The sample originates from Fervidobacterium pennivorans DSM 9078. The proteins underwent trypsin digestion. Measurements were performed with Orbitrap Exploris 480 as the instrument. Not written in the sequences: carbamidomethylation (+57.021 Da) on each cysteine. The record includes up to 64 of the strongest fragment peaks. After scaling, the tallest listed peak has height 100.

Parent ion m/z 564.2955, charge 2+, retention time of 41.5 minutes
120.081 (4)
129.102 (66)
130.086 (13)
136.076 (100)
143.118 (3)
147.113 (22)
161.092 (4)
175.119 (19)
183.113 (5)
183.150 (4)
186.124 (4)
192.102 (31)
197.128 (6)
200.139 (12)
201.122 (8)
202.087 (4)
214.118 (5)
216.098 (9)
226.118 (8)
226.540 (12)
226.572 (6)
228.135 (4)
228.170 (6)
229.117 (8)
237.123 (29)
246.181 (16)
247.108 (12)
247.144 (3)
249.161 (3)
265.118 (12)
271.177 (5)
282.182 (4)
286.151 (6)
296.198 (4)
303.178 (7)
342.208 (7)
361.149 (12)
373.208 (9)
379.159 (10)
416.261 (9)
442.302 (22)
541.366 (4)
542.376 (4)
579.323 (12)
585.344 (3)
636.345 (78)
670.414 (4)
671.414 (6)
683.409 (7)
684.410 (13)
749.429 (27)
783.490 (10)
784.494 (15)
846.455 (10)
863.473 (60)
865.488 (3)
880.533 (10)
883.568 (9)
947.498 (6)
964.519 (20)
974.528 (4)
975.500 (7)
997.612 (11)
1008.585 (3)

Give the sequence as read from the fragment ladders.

Precursor m/z = 564.2955, charge = 2+, neutral mass = 1126.576 Da.

y series, read from the C-terminus, beginning at water plus a proton (19.018):
y1 175.119: +156.101 = R
y2 303.178: +128.059 = Q
y3 416.261: +113.083 = L/I
y4 579.323: +163.062 = Y
y5 636.345: +57.022 = G
y6 749.429: +113.084 = L/I
y7 863.473: +114.044 = N
y8 964.519: +101.046 = T
MH+ exceeds the last y ion by 163.06, corresponding to Y

b ions in order from the N-terminus, measured from a proton (1.007):
b2 265.118: +264.111 = a gap that may be T + Y (this step gives no order)
b3 379.159: +114.041 = N

Peptide match YTNLGYIQR; calc. mass 1126.577 Da. The steps do not tell L from I, so the letters chosen there are not shown by the ladders.

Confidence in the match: 99%
Ions assigned:
136.076,Y immonium
175.119,y1
200.139,internal-NL-CO
216.098,internal-TN
228.135,internal-NL
237.123,a2
247.108,b2-H2O
265.118,b2
286.151,y2-NH3
303.178,y2
361.149,b3-H2O
379.159,b3
416.261,y3
579.323,y4
636.345,y5
749.429,y6
863.473,y7
947.498,y8-NH3
964.519,y8
Likely also present: KNVIEVPVVK (2+), giving y1 147.113, y2 246.181, y4 442.302, y5 541.366, y6 670.414, b6 683.409